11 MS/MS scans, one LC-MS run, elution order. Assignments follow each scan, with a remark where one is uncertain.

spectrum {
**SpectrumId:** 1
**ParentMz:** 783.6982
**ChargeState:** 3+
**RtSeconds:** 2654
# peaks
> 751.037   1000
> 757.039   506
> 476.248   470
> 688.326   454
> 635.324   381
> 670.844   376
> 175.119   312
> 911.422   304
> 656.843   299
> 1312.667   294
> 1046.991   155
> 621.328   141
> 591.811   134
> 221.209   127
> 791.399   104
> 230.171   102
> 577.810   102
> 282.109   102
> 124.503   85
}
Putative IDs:
#1 [+229.1629]-EERPGAAGGGASAPGS[+79.9663]PDETAR (prob. 0.90)
Formula: C89[13C]4H151N29[15N]O39P
Explained intensity: 65%
Marked peaks:
mz,ion
751.04,precursor-H3PO4+++
476.25,y4
688.33,y6
635.32,b12++
670.84,b13++
175.12,y1
911.42,y9-H3PO4
591.81,b11++
230.17,tag ion

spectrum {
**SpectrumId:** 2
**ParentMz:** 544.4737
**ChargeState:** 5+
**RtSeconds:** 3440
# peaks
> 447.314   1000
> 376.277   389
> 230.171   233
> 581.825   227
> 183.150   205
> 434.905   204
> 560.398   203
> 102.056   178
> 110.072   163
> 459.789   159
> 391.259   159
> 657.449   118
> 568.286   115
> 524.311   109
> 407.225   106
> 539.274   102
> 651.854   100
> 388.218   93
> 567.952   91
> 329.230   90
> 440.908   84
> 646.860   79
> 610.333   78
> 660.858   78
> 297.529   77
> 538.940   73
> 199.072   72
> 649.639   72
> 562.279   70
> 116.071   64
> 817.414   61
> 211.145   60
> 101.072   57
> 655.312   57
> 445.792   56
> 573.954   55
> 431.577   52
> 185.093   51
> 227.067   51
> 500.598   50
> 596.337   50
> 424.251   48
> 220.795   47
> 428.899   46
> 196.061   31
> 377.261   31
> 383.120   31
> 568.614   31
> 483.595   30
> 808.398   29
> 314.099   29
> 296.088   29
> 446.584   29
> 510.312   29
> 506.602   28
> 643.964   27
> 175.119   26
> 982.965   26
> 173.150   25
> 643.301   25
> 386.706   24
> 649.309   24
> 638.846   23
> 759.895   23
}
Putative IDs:
#1 [+229.1629]-GHK[+229.1629]HEDGTQS[+79.9663]DSEDPLAK[+229.1629] (prob. 0.45)
#2 [+229.1629]-GHK[+229.1629]HEDGTQSDS[+79.9663]EDPLAK[+229.1629] (prob. 0.30)
#3 [+229.1629]-GHK[+229.1629]HEDGT[+79.9663]QSDSEDPLAK[+229.1629] (prob. 0.25)
Localization is not certain.
Marked peaks (best match):
mz,ion
447.31,y2
376.28,y1
230.17,tag ion
581.83,b6++
183.15,int(PL-CO)
560.40,y3
102.06,E immonium
110.07,H immonium
459.79,b4++
391.26,b3++
657.45,y4
524.31,b5++
407.23,b7+++
651.85,b8-H2O++
388.22,b6+++
329.23,y4++
440.91,b8+++
610.33,b7++
660.86,b8++
211.15,int(PL)
101.07,Q immonium
424.25,b2
483.60,b9+++

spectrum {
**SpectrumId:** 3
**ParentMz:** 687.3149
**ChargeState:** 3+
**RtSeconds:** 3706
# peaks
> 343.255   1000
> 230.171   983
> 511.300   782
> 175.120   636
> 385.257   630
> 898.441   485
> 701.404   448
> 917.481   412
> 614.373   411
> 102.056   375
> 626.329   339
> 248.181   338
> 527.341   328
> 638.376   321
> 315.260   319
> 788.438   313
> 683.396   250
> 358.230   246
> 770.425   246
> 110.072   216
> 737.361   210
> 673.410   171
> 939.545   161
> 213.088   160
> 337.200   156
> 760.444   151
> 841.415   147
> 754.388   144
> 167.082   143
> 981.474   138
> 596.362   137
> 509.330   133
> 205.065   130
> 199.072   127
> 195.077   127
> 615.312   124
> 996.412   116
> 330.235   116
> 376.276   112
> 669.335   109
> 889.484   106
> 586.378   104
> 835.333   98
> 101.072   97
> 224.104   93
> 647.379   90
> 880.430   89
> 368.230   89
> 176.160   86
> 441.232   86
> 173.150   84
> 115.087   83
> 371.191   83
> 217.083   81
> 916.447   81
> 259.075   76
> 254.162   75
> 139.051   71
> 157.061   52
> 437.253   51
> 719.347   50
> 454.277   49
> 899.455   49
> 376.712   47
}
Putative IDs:
#1 [+229.1629]-LPSSSSEM[+15.9949]GSQDGS[+79.9663]PLR (prob. 0.99)
Formula: C77[13C]4H136N22[15N]O35PS
Explained intensity: 71%
Marked peaks:
mz,ion
343.26,b1
230.17,tag ion
511.30,y5-H3PO4
175.12,y1
385.26,y3
898.44,y9-H3PO4
701.40,b5
917.48,b7
614.37,b4
102.06,E immonium
626.33,y6-H3PO4
527.34,b3
315.26,a1
788.44,b6
683.40,b5-H2O
770.43,b6-H2O
673.41,a5
760.44,a6
841.42,y8-H3PO4
754.39,y7-H3PO4
596.36,b4-H2O
509.33,b3-H2O
205.07,int(M[+15.9949]G)
199.07,int(SE-H2O)
996.41,y9
889.48,a7
586.38,a4
835.33,y7-NH3
101.07,Q immonium
368.23,y3-NH3
217.08,int(SE)
454.28,y4-H3PO4

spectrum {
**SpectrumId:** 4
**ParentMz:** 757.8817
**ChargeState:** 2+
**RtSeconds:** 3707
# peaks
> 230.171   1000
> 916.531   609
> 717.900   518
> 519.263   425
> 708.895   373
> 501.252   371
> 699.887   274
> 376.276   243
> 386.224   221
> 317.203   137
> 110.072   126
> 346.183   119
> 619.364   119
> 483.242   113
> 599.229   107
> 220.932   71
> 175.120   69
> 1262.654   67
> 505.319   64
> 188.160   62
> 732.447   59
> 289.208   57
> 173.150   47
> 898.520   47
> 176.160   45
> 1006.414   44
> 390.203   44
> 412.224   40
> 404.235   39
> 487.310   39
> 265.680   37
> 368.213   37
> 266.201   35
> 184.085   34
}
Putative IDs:
#1 [+229.1629]-SS[+79.9663]DPSLNEK[+229.1629] (prob. 0.60)
#2 [+229.1629]-SSDPS[+79.9663]LNEK[+229.1629] (prob. 0.35)
Localization is not certain.
Marked peaks (best match):
mz,ion
230.17,tag ion
916.53,y6
708.90,precursor-H3PO4++
501.25,b3-H3PO4
376.28,y1
386.22,b2-H3PO4
317.20,b1
619.36,y3
599.23,b3
505.32,y2
732.45,y4
289.21,a1
898.52,y6-H2O
487.31,y2-H2O

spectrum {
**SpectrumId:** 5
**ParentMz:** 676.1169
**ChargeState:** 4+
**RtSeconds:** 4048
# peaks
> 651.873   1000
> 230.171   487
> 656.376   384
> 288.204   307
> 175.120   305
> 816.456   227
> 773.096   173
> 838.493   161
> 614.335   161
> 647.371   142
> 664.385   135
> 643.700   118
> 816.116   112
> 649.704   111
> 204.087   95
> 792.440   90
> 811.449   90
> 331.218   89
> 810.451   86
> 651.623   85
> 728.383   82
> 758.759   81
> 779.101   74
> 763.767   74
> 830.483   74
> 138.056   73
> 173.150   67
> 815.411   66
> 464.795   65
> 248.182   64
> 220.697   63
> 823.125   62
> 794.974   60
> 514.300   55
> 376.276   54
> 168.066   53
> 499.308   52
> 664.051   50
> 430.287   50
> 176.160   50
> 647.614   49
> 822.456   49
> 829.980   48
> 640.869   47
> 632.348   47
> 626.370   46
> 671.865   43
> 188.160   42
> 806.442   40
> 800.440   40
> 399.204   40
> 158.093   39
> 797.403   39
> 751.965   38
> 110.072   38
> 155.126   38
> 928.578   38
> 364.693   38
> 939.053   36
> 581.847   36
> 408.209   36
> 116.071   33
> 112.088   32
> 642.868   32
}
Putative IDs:
#1 [+229.1629]-TVS[+79.9663]DNSLSSSK[+229.1629]EGK[+229.1629]PELR (prob. 0.85)
#2 [+229.1629]-TVSDNS[+79.9663]LSSSK[+229.1629]EGK[+229.1629]PELR (prob. 0.15)
Localization is not certain.
Formula: C103[13C]12H197N27[15N]3O41P
Explained intensity: 36%
Marked peaks (best match):
mz,ion
230.17,tag ion
288.20,y2
175.12,y1
838.49,y11++
614.34,b4-H3PO4
331.22,b1
651.62,precursor-H3PO4++++
728.38,b5-H3PO4
830.48,y11-NH3++ M+1
815.41,b6-H3PO4
464.80,y6++
794.97,y10++
514.30,y4
499.31,b3-H3PO4
664.05,y14+++
430.29,b2
829.98,y11-NH3++
671.87,precursor-NH3++++
158.09,y1-NH3
928.58,y6
112.09,R-NH3 immonium

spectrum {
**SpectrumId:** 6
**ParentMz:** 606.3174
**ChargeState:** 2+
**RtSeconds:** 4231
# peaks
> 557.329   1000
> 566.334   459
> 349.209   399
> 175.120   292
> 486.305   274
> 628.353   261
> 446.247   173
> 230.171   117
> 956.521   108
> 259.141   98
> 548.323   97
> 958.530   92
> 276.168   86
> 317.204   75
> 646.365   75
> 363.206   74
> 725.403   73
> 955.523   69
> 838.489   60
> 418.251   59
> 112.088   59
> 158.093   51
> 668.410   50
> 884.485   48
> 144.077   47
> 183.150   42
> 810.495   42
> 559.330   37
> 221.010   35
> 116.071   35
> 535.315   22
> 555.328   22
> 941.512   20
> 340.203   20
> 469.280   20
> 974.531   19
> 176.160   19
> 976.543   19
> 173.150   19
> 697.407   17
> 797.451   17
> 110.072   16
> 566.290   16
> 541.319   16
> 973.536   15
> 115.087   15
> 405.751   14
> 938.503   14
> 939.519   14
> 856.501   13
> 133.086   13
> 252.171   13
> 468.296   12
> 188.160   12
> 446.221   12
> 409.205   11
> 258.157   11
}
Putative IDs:
#1 [+229.1629]-SELS[+79.9663]PITR (prob. 0.99)
Formula: C46[13C]4H88N12[15N]O19P
Explained intensity: 59%
Marked peaks:
mz,ion
557.33,precursor-H3PO4++
175.12,y1
486.31,y4
628.35,b4-H3PO4
446.25,b2
230.17,tag ion
259.14,y2-NH3
276.17,y2
317.20,b1
725.40,b5-H3PO4
838.49,b6-H3PO4
418.25,a2
112.09,R-NH3 immonium
158.09,y1-NH3
668.41,y6-H3PO4
559.33,b3
555.33,y5-H3PO4
469.28,y4-NH3
797.45,y7-H3PO4
541.32,b3-H2O
468.30,y4-H2O
258.16,y2-H2O

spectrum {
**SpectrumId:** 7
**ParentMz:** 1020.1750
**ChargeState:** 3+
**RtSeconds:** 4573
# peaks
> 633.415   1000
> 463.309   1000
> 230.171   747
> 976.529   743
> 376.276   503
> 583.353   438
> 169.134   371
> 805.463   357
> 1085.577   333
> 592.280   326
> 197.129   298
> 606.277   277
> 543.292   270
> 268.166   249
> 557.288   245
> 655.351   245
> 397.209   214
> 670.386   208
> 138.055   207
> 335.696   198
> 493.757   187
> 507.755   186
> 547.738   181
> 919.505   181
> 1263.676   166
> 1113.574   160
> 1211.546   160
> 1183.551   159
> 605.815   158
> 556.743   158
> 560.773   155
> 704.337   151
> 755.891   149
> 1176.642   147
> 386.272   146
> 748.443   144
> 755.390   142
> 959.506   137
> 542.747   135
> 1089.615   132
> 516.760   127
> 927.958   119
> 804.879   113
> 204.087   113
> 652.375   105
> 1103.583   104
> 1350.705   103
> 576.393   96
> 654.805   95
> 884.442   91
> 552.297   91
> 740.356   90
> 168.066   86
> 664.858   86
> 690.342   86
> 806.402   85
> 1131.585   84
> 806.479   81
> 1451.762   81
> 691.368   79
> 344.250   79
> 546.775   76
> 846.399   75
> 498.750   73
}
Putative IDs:
#1 [+229.1629]-RQSS[+79.9663]PSC[+57.0215]VPVAETSSSIGNGDGISK[+229.1629] (prob. 0.65)
#2 [+229.1629]-RQS[+79.9663]SPSC[+57.0215]VPVAETSSSIGNGDGISK[+229.1629] (prob. 0.35)
Localization is not certain.
Marked peaks (best match):
mz,ion
633.42,y4
463.31,y2
230.17,tag ion
976.53,y8
376.28,y1
583.35,b3-H2O
169.13,int(VP-CO)
805.46,y6
197.13,int(VP)
606.28,b8++
268.17,int(PVA)
557.29,b8-H3PO4++
655.35,b10-H3PO4++
397.21,int(PVAE)
670.39,b4-H3PO4
335.70,b4-H3PO4++
507.76,b7-H3PO4++
547.74,b7-H2O++
919.51,y7
1263.68,y11
1113.57,b8-H3PO4
1211.55,b8
1183.55,a8
605.82,b9-H3PO4++
556.74,b7++
704.34,b10++
755.89,b12-H3PO4++ M+1
1176.64,y10
386.27,b1
748.44,y5
755.39,b12-H3PO4++
959.51,y8-NH3
1089.62,y9
1350.71,y12
576.39,y3
654.81,b9++
1451.76,y13

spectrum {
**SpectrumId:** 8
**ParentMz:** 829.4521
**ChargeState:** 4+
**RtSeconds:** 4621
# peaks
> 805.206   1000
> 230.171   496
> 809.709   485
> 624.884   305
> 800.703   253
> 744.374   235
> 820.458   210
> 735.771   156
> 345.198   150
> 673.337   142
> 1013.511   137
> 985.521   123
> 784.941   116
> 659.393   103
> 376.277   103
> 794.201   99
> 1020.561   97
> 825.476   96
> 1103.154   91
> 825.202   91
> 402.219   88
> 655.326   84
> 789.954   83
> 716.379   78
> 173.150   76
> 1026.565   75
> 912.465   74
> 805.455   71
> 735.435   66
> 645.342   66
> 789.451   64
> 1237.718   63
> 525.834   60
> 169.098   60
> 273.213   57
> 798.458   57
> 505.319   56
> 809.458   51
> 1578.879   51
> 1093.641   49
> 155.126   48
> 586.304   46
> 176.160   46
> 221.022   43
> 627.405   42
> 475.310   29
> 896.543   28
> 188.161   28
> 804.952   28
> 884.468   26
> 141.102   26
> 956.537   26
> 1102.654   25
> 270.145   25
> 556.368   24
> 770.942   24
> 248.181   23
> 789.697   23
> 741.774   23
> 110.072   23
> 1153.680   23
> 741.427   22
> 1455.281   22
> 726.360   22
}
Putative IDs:
#1 [+229.1629]-DGPSSAPATPTK[+229.1629]APYS[+79.9663]PTTSK[+229.1629]EK[+229.1629] (prob. 0.98)
Formula: C132[13C]16H241N30[15N]4O48P
Explained intensity: 47%
Marked peaks:
mz,ion
230.17,tag ion
624.88,y7++
744.37,b6
820.46,b13++
345.20,b1
673.34,b5
1013.51,b9
985.52,a9
784.94,b12++
659.39,y8-H3PO4++
376.28,y1
402.22,b2
655.33,b5-H2O
789.95,y10-H3PO4++ M+1
716.38,a6
912.47,b8
645.34,a5
789.45,y10-H3PO4++
525.83,y5++
505.32,y2
586.30,b4
627.41,int(PTK[+229.1629]A)
475.31,y4++
804.95,precursor-H3PO4++++
884.47,a8
1102.65,y14-H3PO4++
270.15,int(PAT)
556.37,int(PTK[+229.1629])
726.36,b6-H2O

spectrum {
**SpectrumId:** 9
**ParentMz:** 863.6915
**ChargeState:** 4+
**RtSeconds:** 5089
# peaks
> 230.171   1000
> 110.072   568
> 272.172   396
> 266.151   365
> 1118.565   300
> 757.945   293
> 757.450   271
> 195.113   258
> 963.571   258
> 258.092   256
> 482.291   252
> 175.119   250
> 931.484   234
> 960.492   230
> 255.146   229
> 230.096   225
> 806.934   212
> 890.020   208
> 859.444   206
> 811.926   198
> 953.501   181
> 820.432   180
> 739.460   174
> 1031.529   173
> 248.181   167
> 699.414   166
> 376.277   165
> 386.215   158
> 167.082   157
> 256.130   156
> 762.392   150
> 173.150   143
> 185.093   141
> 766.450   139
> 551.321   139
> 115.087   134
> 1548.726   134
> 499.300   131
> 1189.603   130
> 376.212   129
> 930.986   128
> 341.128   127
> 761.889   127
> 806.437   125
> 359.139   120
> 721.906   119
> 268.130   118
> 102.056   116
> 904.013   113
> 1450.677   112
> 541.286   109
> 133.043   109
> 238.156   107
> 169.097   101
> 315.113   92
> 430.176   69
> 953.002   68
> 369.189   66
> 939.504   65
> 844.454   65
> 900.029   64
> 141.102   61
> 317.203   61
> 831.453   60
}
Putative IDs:
#1 [+229.1629]-SRPAPRS[+79.9663]PPTPSVPPAPC[+57.0215]TASATC[+57.0215]SLLNPR (prob. 0.90)
Formula: C141[13C]4H241N43[15N]O47PS2
Explained intensity: 51%
Marked peaks:
mz,ion
230.17,tag ion
272.17,y2
266.15,int(PAP)
1118.57,y10
963.57,b7-H3PO4
482.29,b7-H3PO4++
175.12,y1
960.49,y8
255.15,y2-NH3
859.44,y7
811.93,b13-NH3++
820.43,b13++
1031.53,y9
699.41,y6
386.22,y3
762.39,b12-H2O++ M+1
499.30,y4
1189.60,y11
341.13,int(PC[+57.0215]T-H2O)
761.89,b12-H2O++
359.14,int(PC[+57.0215]T)
721.91,b12-H3PO4++
904.01,b16-H3PO4++
1450.68,y13
133.04,C(cam) immonium
430.18,int(APC[+57.0215]T)
953.00,b16++
369.19,y3-NH3
317.20,b1

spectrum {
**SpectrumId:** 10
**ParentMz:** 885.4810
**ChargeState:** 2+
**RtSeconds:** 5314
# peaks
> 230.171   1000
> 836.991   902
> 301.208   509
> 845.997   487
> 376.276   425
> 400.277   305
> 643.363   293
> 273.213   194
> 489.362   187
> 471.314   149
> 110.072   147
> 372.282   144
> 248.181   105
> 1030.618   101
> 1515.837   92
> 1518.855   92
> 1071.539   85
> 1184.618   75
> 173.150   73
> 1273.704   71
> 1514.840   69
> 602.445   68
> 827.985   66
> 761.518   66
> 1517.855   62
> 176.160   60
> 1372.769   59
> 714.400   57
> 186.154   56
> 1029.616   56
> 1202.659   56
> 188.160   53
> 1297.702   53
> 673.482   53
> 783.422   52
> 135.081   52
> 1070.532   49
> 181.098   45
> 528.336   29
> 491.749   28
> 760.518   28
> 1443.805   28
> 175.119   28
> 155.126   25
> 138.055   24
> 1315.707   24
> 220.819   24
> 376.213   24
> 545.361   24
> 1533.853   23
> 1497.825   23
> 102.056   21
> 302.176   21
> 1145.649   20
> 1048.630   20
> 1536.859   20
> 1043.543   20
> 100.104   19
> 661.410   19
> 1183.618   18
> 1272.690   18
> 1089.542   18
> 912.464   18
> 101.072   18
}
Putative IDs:
#1 [+229.1629]-AVAGDAS[+79.9663]ESALLK[+229.1629] (prob. 0.95)
Formula: C68[13C]8H131N16[15N]2O27P
Explained intensity: 52%
Marked peaks:
mz,ion
230.17,tag ion
301.21,b1
376.28,y1
400.28,b2
643.36,b5
273.21,a1
489.36,y2
471.31,b3
372.28,a2
602.45,y3
714.40,b6
1029.62,y8-H3PO4
673.48,y4
783.42,b7-H3PO4
1070.53,b10-H3PO4
528.34,b4
760.52,y5
102.06,E immonium
1183.62,b11-H3PO4
912.46,b8-H3PO4

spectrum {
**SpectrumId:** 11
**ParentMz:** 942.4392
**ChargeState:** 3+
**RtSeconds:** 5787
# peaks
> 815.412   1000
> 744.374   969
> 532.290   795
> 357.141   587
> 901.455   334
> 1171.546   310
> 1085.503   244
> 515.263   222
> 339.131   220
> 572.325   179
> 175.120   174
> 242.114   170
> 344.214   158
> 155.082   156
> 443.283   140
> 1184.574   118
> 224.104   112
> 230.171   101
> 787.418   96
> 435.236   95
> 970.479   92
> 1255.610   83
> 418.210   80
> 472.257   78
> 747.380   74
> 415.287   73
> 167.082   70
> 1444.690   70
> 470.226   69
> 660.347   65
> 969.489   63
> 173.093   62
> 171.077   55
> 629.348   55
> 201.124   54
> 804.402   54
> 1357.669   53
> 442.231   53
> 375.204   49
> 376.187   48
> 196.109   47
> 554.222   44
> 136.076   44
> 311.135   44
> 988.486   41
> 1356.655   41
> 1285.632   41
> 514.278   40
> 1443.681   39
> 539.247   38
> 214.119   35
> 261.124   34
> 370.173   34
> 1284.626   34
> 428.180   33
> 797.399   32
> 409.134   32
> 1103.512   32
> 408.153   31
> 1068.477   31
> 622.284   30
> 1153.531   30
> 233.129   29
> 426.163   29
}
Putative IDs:
#1 [+229.1629]-NVEGDAPGSDLSTAVDS[+79.9663]PGSQPPYR (prob. 0.98)
Formula: C113[13C]4H183N31[15N]O47P
Explained intensity: 87%
Marked peaks:
mz,ion
815.41,b6
744.37,b5
532.29,y4
357.14,int(PGSD)
901.46,y8
1171.55,b10
1085.50,y10-H3PO4
515.26,y4-NH3
572.33,b3
175.12,y1
242.11,int(PGS)
344.21,b1
155.08,int(PG)
443.28,b2
1184.57,y11-H3PO4
224.10,int(PGS-H2O)
230.17,tag ion
787.42,a6
435.24,y3
970.48,y9-H3PO4
1255.61,y12-H3PO4
418.21,y3-NH3
747.38,y6
415.29,a2
470.23,int(PGSDL)
660.35,y5
969.49,b8
173.09,int(TA)
629.35,b4
201.12,int(LS)
804.40,y7
1357.67,y13-H3PO4 M+1
136.08,Y immonium
1356.66,y13-H3PO4
1285.63,b11 M+1
514.28,y4-H2O
1443.68,y14-H3PO4
261.12,int(PY)
370.17,int(PGSQ)
1284.63,b11
797.40,b6-H2O
1153.53,b10-H2O
233.13,int(PY-CO)

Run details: Taxonomy: Mus musculus. Sample conditions: method: TMT labelled, phosphopeptide enrichment, LC-MS/MS. Protein digestion was performed with trypsin. Which fragmentation method? HCD.